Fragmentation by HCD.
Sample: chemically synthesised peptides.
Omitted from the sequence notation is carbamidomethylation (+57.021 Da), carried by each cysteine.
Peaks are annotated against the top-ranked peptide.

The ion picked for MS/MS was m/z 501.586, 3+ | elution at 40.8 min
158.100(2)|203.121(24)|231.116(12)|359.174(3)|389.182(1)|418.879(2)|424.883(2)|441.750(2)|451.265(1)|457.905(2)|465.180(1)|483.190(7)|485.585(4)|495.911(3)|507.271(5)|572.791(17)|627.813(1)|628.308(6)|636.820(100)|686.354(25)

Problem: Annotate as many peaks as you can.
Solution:
mz,ion
451.27,y3+ +LYR
441.75,y6++ +RQF
507.27,y7++ +M
572.79,y8++ +M
636.82,y9++ +Q
424.88,y9+++
686.35,y10++ +V
457.91,y10+++
231.12,b2+ +MV
359.17,b3+ +Q
389.18,b6++ +MMR
628.31,y9-NH3++
203.12,a2+
495.91,prec-NH3+++

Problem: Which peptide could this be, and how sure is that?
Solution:
#1 MVQMMRQFLYR [0.99]